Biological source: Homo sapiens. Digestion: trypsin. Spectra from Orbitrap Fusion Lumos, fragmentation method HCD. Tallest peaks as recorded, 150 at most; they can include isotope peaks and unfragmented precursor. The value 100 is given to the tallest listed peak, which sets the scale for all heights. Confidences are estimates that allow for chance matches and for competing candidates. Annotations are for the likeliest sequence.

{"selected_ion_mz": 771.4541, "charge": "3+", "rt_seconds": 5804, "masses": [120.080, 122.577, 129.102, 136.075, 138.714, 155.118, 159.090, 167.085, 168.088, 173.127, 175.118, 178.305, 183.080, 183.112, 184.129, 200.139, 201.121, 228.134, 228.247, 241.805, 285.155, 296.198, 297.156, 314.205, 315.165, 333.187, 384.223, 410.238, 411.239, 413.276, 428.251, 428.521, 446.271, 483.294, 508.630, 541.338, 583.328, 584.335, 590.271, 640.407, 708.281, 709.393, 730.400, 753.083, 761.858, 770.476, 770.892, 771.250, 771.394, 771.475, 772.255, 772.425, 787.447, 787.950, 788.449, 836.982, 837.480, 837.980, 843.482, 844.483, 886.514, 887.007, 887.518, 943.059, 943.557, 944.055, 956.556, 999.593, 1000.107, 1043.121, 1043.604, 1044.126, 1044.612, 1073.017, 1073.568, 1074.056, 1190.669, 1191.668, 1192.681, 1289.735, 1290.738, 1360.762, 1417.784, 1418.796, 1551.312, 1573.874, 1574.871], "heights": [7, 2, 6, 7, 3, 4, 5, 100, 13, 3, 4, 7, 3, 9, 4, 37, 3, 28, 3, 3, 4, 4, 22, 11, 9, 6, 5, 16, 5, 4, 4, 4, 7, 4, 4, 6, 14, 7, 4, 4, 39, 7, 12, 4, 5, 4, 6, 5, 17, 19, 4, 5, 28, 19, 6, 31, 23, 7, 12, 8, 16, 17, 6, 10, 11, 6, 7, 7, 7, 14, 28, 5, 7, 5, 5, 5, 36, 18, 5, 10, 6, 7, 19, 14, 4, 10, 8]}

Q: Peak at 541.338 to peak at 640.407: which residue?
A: The match is valine (V): gap 99.069, residue mass 99.068.

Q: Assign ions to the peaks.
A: imm(F) = 120.080 | internal LS-CO = 173.127 | y1 = 175.118 | internal LS-H2O = 183.112 | a2 = 200.139 | internal LS = 201.121 | b2 = 228.134 | internal GVGA = 285.155 | internal LSL-H2O = 296.198 | b3-H2O = 297.156 | internal LSL = 314.205 | b3 = 315.165 | y3 = 333.187 | b4-H2O = 410.238 | b4-H2O M+1 = 411.239 | internal SLLV = 413.276 | b4 = 428.251 | y4 = 446.271 | b5 = 541.338 | y5 = 583.328 | y5 M+1 = 584.335 | b6 = 640.407 | y13++ = 709.393 | y6 = 730.400 | y15++ = 787.447 | y15++ M+1 = 787.950 | y15++ M+2 = 788.449 | y16++ = 836.982 | y16++ M+1 = 837.480 | y16++ M+2 = 837.980 | y7 = 843.482 | y7 M+1 = 844.483 | y17++ = 886.514 | y18++ = 943.059 | y18++ M+1 = 943.557 | y18++ M+2 = 944.055 | y8 = 956.556 | y19++ = 999.593 | y20++ = 1043.121 | y9 = 1043.604 | y9 M+1 = 1044.612 | y10 = 1190.669 | y10 M+1 = 1191.668 | y10 M+2 = 1192.681 | y11 = 1289.735 | y11 M+1 = 1290.738 | y12 = 1360.762 | y13 = 1417.784 | y13 M+1 = 1418.796 | y15 = 1573.874 | y15 M+1 = 1574.871

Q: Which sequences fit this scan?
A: NLSLLVVGVGAVFSLLFHLGTR
Assignment confidence: 99%

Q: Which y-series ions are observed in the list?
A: y1, y3, y4, y5, y6, y7, y8, y9, y10, y11, y12, y13, y15, y16, y17, y18, y19 and y20.

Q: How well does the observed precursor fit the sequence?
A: Compared with the calculated m/z (771.4545), the error amounts to -0.5 ppm.

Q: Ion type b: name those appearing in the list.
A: b2, b3, b4, b5 and b6.

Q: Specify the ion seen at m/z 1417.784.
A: That peak, m/z 1417.784, is y13: the last 13 residues (GAVFSLLFHLGTR), charge 1+.